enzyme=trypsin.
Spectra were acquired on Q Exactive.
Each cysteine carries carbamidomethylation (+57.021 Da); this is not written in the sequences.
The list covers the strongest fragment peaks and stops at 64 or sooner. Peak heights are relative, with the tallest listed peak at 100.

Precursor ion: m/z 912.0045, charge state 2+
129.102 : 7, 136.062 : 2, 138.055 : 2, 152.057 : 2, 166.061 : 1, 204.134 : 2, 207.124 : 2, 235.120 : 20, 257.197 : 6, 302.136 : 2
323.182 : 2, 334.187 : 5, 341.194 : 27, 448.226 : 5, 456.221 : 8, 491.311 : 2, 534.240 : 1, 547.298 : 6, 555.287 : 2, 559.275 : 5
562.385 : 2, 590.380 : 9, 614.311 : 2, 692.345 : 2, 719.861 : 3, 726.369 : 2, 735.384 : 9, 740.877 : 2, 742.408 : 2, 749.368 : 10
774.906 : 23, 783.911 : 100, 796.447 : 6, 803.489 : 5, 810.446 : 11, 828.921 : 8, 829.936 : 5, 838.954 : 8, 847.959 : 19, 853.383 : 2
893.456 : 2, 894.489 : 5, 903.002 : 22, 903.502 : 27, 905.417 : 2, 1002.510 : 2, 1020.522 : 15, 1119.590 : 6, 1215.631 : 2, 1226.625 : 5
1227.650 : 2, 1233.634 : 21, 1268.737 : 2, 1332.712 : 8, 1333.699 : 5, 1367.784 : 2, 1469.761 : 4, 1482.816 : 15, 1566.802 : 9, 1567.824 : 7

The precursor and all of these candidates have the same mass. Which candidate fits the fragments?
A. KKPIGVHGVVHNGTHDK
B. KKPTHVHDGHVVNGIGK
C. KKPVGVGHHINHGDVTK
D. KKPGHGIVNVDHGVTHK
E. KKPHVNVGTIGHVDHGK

The peptide is KKPHVNVGTIGHVDHGK (E).

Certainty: firm, 99%
Marked peaks: y1-H2O 129.102, y2 204.134, internal-PH-CO 207.124, internal-PH 235.120, b2 257.197, y3-H2O 323.182, internal-PHV 334.187, y3 341.194, internal-PHVN 448.226, y4 456.221, b4 491.311, internal-PHVNV 547.298, y5 555.287, a5 562.385, b5 590.380, y6 692.345, y14²⁺ 735.384, y7 749.368, y15-H2O²⁺ 774.906, y15²⁺ 783.911, b7 803.489, b15²⁺ 810.446, b16²⁺ 838.954, y16²⁺ 847.959, precursor-H2O²⁺ 903.002, precursor-NH3²⁺ 903.502, y10-H2O 1002.510, y10 1020.522, y11 1119.590, y12-H2O 1215.631, y12 1233.634, y13 1332.712, y13+i 1333.699, b13 1367.784, y14 1469.761, b14 1482.816, y15 1566.802, y15+i 1567.824